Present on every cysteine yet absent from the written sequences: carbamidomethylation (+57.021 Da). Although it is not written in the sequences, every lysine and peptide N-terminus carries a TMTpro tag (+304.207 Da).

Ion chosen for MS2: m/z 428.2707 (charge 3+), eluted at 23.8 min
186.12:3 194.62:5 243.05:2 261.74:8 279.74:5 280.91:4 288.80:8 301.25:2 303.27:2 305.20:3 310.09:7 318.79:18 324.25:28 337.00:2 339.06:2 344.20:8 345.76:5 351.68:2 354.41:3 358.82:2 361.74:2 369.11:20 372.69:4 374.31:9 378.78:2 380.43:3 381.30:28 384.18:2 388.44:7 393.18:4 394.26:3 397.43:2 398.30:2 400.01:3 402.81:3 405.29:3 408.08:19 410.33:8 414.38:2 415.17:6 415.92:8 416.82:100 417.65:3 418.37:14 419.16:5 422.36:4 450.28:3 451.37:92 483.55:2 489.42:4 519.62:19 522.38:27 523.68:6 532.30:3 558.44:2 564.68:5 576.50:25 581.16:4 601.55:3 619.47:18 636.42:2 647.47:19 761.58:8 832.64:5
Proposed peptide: ITGANAK
Posterior probability: 0.99
Next best: -
PTMs: only the fixed ones
Theoretical neutral mass: 1281.7902 Da
Precursor mass error: +0.1 ppm
Backbone bonds with an ion: 5 of 6
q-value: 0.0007
Precursor neutral mass: 1281.790 Da
Order not fixed by the main ion series: T2-G3
Identified fragments:
451.37: y(1)
522.38: y(2)
636.42: y(3)
318.79: y(3)++
354.41: y(4)++
418.37: b(1)
576.50: b(3)
288.80: b(3)++
647.47: b(4)
324.25: b(4)++
761.58: b(5)
381.30: b(5)++
832.64: b(6)
416.82: b(6)++
619.47: y(3)-NH3
558.44: b(3)-H2O
408.08: b(6)-H2O++

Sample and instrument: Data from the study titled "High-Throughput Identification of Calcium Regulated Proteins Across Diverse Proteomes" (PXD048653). The analysed material came from Homo sapiens. Proteome integral solubility alteration (PISA) thermal stability assays were used to find proteins whose thermostability changes with calcium, across human cell lysate, yeast lysate and mouse mitochondria. In these runs, HEK293T lysates treated with EGTA, calcium, magnesium or calcium plus magnesium were heated over a 42-62 °C gradient, and the soluble fractions were TMTpro-multiplexed and fractionated. Conditions of this sample: strain: HEK293T; material: cell lysate, soluble fraction after heating; treatment: thermal gradient 42-62 °C (PISA). The peptides result from digestion with trypsin. The spectra come from Orbitrap Eclipse, and fragmentation was by CID. The fragment scans are low resolution (about ±0.5 m/z).